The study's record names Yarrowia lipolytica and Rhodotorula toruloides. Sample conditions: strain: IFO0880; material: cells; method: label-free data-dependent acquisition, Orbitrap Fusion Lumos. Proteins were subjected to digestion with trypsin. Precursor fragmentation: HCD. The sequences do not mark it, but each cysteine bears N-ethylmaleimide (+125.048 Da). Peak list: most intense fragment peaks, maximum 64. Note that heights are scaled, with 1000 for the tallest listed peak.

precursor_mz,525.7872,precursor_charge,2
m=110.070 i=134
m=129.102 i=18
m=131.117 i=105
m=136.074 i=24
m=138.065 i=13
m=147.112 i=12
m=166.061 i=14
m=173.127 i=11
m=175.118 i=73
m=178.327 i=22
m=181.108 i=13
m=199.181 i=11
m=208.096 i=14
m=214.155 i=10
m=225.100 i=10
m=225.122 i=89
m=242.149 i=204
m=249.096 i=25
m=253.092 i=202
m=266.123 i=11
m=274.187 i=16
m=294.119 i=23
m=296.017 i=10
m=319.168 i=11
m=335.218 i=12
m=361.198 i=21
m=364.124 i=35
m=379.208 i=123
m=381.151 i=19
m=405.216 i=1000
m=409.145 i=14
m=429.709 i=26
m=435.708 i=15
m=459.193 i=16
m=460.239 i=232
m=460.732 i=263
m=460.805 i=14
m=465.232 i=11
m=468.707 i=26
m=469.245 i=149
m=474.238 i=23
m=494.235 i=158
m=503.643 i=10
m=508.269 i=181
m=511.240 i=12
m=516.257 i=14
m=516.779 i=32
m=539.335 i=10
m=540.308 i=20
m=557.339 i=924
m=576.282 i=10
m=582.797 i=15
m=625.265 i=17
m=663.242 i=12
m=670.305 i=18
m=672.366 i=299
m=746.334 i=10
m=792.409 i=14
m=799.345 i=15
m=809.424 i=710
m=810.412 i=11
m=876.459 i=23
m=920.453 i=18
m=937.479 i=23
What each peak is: 175.118 [y1+], 274.187 [y2+], 557.339 [y5+], 672.366 [y6+], 809.424 [y7+], 405.216 [y7++], 937.479 [y8+], 469.245 [y8++], 242.149 [b2+], 379.208 [b3+], 494.235 [b4+], 876.459 [b8+], 540.308 [y5-NH3+], 920.453 [y8-NH3+], 460.239 [y8-H2O++], 460.732 [y8-NH3++], 225.122 [b2-NH3+], 361.198 [b3-H2O+], 214.155 [a2+], 516.779 [parent-H2O++], 253.092 [HD internal], 266.123 [QH internal], 381.151 [QHD internal], 110.070 [immonium H]
Candidates, best first:
  IQHDPSVVR (confident)
Modified residues: none
Molecular formula: C45H75N15O14
Theoretical neutral mass: 1049.5618 Da
Share of listed intensity explained: 84%
Bond coverage: 6 of 8
Residues the ladder does not order: P5-V7